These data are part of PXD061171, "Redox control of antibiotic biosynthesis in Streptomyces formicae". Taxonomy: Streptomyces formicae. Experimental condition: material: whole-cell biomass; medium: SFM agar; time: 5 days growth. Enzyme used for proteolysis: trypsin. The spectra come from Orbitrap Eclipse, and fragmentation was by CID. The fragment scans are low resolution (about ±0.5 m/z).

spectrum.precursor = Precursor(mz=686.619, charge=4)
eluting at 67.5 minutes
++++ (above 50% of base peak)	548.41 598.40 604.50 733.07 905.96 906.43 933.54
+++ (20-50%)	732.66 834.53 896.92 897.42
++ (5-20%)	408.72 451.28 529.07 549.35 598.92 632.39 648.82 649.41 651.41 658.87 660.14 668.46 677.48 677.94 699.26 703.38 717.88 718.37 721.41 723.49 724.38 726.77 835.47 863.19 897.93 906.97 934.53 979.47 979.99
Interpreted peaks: 451.28 = y1 +K(tmtpro), 548.41 = y2 +P, 649.41 = y3 +T, 724.38 = y10 2+, 529.07 = y11 3+ +H, 905.96 = y13 2+ +PE, 604.50 = y13 3+, 721.41 = b4, 834.53 = b5 +L, 933.54 = b6 +V, 648.82 = b9 2+ +PEH, 979.47 = b15 2+, 699.26 = b16 3+ +H, 733.07 = b17 3+ +T, 632.39 = y3-NH3, 658.87 = y9-H2O 2+, 703.38 = b4-H2O, 549.35 = y2 M+1, 835.47 = b5 M+1, 934.53 = b6 M+1
Top candidate: (tmtpro)-EEASLVPEHLNTFGEHTPK(tmtpro)
Reliability: 99%
Modified residues: a TMTpro tag on the N-terminus and a TMTpro tag on K19 | Chemical formula: C110[13C]14H193N27[15N]4O38 | Intensity explained: 61% | Bond coverage: 9 of 18 | From protein: Phosphoenolpyruvate carboxykinase [GTP] (pckG, A0A291QF74) | Position in protein: 588-606 | Species: Streptomyces formicae | Precursor neutral mass: 2742.447 Da | Order not shown by the fragments: E1-S4, P7-E8, L10-E15